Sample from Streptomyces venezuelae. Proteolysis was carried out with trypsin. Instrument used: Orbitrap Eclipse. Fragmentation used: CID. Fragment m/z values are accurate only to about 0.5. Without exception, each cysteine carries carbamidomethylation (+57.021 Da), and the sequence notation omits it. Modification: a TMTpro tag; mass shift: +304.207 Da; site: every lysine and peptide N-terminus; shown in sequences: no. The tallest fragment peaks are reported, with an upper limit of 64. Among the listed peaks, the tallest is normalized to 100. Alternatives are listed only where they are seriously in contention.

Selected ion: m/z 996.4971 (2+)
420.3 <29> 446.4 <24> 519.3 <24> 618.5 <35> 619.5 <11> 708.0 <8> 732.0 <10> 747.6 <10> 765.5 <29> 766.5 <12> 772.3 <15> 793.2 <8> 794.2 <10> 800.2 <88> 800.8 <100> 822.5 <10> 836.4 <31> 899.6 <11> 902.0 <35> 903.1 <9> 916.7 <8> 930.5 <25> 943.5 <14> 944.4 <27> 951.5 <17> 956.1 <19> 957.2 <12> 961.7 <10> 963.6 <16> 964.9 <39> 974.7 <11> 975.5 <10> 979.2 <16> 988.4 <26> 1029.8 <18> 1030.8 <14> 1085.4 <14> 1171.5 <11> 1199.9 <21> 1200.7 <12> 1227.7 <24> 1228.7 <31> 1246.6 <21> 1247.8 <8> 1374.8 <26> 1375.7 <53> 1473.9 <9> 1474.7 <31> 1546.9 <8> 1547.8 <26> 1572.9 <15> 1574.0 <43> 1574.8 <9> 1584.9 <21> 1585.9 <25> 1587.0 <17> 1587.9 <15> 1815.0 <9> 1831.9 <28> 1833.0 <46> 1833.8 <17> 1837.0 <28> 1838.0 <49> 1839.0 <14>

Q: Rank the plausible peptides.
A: DVVFGYTCANDVTAR
Certainty: 0.98

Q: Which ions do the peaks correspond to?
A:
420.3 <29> [b1] 446.4 <24> [y4] 519.3 <24> [b2] 618.5 <35> [b3] 619.5 <11> [b3 isotope] 708.0 <8> [none] 732.0 <10> [none] 747.6 <10> [b4-18] 765.5 <29> [b4] 766.5 <12> [b4 isotope] 772.3 <15> [none] 793.2 <8> [none] 794.2 <10> [none] 800.2 <88> [none] 800.8 <100> [none] 822.5 <10> [b5] 836.4 <31> [none] 899.6 <11> [none] 902.0 <35> [none] 903.1 <9> [none] 916.7 <8> [none] 930.5 <25> [none] 943.5 <14> [none] 944.4 <27> [none] 951.5 <17> [none] 956.1 <19> [none] 957.2 <12> [none] 961.7 <10> [none] 963.6 <16> [none] 964.9 <39> [none] 974.7 <11> [none] 975.5 <10> [none] 979.2 <16> [none] 988.4 <26> [none] 1029.8 <18> [none] 1030.8 <14> [none] 1085.4 <14> [none] 1171.5 <11> [none] 1199.9 <21> [none] 1200.7 <12> [none] 1227.7 <24> [y11] 1228.7 <31> [b8-18] 1246.6 <21> [b8] 1247.8 <8> [none] 1374.8 <26> [y12] 1375.7 <53> [none] 1473.9 <9> [y13] 1474.7 <31> [none] 1546.9 <8> [b11] 1547.8 <26> [none] 1572.9 <15> [y14] 1574.0 <43> [none] 1574.8 <9> [none] 1584.9 <21> [none] 1585.9 <25> [none] 1587.0 <17> [none] 1587.9 <15> [none] 1815.0 <9> [none] 1831.9 <28> [none] 1833.0 <46> [none] 1833.8 <17> [none] 1837.0 <28> [none] 1838.0 <49> [none] 1839.0 <14> [none]

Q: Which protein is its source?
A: FAA hydrolase family protein (DEJ46_11395, A0A5P2ANN8), residues 136 to 150.

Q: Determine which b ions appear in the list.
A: b1, b2, b3, b4, b5, b8 and b11.

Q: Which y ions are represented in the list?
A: y4, y11, y12, y13 and y14.

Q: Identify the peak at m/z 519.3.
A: The signal at m/z 519.3 is annotated b2: the first 2 residues (DV), charge 1+.